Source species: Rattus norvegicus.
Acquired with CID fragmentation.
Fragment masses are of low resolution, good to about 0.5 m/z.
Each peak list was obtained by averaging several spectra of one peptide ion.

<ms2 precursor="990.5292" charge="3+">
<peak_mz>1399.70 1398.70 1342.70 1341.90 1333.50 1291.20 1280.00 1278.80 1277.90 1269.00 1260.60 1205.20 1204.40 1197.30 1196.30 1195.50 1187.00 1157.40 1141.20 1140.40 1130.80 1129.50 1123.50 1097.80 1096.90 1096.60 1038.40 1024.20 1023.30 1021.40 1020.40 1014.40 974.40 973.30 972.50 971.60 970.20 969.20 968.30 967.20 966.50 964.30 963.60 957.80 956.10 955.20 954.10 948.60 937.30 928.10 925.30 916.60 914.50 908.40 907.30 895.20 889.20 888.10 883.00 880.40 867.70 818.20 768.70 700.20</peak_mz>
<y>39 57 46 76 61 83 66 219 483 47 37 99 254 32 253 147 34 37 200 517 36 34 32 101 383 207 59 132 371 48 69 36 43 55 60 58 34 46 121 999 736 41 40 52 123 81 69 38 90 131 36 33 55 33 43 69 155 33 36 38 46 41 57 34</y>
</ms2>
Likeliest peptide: TSVQFQSFLPTVVHPGDLQTQLAVQTK (near certain)
Modified residues: none | Molecular formula: C134H213N35O41 | Calculated mass: 2968.5658 Da | Explained intensity: 41% | Backbone bonds with an ion: 10 of 26
Fragment matches:
1398.70 y13
867.70 y16^2
966.50 y18^2
1023.30 y19^2
1096.90 y20^2
1140.40 y21^2
1204.40 y22^2
1277.90 y23^2
1341.90 y24^2
928.10 y25^3
925.30 b8
1038.40 b9
1399.70 y13+i